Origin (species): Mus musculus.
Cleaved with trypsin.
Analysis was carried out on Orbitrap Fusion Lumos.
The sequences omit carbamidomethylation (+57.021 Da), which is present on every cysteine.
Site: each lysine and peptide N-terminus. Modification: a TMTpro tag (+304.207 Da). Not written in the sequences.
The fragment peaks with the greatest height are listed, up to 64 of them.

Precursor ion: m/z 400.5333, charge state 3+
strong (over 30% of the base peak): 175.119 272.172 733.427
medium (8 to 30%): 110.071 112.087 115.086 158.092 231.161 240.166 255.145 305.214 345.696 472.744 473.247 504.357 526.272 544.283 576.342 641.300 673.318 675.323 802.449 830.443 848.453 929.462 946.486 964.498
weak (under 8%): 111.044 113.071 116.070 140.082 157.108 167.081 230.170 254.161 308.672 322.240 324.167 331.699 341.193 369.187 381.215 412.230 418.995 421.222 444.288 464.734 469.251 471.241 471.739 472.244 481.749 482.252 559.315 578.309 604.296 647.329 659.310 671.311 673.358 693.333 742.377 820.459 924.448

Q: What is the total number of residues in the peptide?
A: Number of residues: 8.

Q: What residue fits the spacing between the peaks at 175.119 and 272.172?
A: The interval measures 97.053 and matches proline (P), residue mass 97.053.

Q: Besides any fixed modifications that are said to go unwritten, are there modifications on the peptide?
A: Yes. Modification(s): phosphorylation on S6.

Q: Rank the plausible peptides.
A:
  RDGGAS(ph)PR (99%)

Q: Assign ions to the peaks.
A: 175.119 -> y1 | 272.172 -> y2 | 231.161 -> b1(2+) | 576.342 -> b2 | 345.696 -> b4(2+) | 381.215 -> b5(2+) | 157.108 -> y1-H2O | 158.092 -> y1-NH3 | 254.161 -> y2-H2O | 255.145 -> y2-NH3 | 341.193 -> y3-H3PO4 | 412.230 -> y4-H3PO4 | 469.251 -> y5-H3PO4 | 526.272 -> y6-H3PO4 | 641.300 -> y7-H3PO4 | 559.315 -> b2-NH3 | 308.672 -> b3-NH3(2+) | 673.358 -> b4-NH3 | 830.443 -> b6-H3PO4 | 112.087 -> imm. R-NH3 | 305.214 -> whole tag